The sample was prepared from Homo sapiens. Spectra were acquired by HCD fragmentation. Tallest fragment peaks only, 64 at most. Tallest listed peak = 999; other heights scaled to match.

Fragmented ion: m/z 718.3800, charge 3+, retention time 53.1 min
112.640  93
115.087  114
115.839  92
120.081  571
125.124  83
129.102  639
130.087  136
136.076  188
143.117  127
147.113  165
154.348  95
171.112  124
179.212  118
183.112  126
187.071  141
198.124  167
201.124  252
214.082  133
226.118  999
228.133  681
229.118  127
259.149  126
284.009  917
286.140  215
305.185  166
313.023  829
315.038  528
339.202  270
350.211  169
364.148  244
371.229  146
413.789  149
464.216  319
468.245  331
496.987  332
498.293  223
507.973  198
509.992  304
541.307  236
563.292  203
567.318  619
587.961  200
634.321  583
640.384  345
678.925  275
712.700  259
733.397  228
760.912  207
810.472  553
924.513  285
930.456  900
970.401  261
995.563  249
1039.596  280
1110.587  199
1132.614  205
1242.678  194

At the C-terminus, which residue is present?
Residue: lysine (K).

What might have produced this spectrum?
1) PQIEVTFDIDANGIVHVSAK, firm, 99%

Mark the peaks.
b2 = 226.12, b8 = 930.46, y1-H2O = 129.10, b5 = 567.32, Imm-F = 120.08, y8 = 810.47, y6 = 640.38, b4 = 468.25, y9 = 924.51, b3 = 339.20, p-NH3+++ = 712.70, y2-NH3 = 201.12, y10 = 995.56, int(TFD) = 364.15, y5 = 541.31, y11 = 1110.59, a2 = 198.12, y3 = 305.19, y1 = 147.11, int(DA) = 187.07, y1-NH3 = 130.09, int(GI-CO) = 143.12, int(EV) = 229.12, int(GI) = 171.11

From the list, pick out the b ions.
b2, b3, b4, b5 and b8.

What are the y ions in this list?
y1, y3, y5, y6, y8, y9, y10 and y11.

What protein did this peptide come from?
Stress-70 protein, mitochondrial (HSPA9, P38646), residues 516 to 535.